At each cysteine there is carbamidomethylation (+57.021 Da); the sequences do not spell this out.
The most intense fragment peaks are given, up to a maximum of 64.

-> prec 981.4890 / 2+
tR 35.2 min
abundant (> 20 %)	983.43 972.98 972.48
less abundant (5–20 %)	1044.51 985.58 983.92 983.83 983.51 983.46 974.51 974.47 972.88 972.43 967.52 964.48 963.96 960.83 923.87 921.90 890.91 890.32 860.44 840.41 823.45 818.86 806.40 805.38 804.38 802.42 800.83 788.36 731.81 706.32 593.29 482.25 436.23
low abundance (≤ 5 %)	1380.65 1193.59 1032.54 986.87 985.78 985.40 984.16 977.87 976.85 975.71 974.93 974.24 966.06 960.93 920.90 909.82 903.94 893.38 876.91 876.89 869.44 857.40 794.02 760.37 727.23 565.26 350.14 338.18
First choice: QNPQTHVIENLHAAAYR
Chance of being right: 40%
Lower-ranked matches: other [60%]
Observed mass: 1960.963 Da
Fragment annotation: y2 = 338.18 | y9 = 1044.51 | y15^2 = 860.44 | b6 = 706.32 | b7 = 805.38 | b7-17 = 788.36 | b15-17^2 = 804.38 | p-18^2 = 972.48 | p-17^2 = 972.98

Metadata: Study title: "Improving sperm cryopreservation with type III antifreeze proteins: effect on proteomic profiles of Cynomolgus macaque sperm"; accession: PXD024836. Recorded for this sample: organism: Macaca fascicularis; material: sperm. Digestion protease: trypsin. The peptides were measured on timsTOF Pro.